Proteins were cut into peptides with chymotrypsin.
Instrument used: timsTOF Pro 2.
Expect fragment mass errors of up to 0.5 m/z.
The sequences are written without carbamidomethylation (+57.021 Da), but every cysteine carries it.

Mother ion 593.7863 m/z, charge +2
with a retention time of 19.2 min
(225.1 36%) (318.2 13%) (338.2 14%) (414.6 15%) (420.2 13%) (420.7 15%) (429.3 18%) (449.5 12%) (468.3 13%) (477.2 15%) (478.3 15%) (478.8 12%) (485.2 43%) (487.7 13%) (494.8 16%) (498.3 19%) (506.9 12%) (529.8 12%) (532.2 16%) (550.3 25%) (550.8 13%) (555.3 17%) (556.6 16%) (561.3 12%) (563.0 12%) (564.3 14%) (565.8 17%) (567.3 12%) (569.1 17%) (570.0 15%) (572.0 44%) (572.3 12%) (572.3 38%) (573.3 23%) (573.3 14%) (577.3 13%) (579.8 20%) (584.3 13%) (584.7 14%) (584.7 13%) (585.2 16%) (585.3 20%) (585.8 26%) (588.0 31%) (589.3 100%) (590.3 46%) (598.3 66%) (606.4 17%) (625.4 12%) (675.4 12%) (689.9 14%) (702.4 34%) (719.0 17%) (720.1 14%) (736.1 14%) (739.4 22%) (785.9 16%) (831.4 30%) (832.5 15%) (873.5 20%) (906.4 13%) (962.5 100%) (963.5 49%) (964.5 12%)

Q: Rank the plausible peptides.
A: SHMELPGPRY (confidence 99%)

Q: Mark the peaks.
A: 589.3 = y5, 702.4 = y6, 831.4 = y7, 962.5 = y8, 550.3 = y9^2, 225.1 = b2, 485.2 = b4, 598.3 = b5, 572.3 = y5-NH3, 338.2 = y2 or b3-H2O, 584.7 = precursor-H2O^2, 590.3 = y5 M+1, 832.5 = y7 M+1, 963.5 = y8 M+1

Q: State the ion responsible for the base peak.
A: m/z 589.3 represents y5, namely the last 5 residues (PGPRY), charge 1+.